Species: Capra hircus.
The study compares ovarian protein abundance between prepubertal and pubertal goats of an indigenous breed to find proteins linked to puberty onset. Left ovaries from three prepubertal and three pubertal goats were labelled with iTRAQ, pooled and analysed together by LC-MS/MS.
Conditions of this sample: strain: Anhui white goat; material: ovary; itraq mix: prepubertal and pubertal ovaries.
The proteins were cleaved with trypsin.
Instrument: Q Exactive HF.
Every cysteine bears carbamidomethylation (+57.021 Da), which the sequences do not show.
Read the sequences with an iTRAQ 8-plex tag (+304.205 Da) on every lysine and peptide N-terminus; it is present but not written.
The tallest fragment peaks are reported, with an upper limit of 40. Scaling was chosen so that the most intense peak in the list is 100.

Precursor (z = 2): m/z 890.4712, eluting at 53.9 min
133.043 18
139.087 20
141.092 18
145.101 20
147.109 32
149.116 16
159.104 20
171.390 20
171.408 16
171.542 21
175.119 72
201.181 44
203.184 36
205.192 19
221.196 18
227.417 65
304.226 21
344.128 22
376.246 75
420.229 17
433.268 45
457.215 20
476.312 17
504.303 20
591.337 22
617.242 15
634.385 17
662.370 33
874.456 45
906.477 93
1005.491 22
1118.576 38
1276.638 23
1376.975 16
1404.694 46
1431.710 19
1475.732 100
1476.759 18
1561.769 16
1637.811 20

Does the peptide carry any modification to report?
No modification to report.

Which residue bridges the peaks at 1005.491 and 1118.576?
gap=113.085; residue=leucine or isoleucine (L/I); residue mass=113.084

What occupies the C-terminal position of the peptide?
Arginine, symbol R.

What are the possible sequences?
1. AGASAPDMLCTLLR (confidence 0.99)

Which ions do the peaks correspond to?
immonium C(cam): 133.04
y1: 175.12
int(PDM): 344.13
b1: 376.25
b2: 433.27
a3: 476.31
b3: 504.30
b4: 591.34
int(PDMLC): 617.24
b5: 662.37
b7: 874.46
y7: 906.48
b8: 1005.49
b9: 1118.58
y11: 1276.64
y13: 1404.69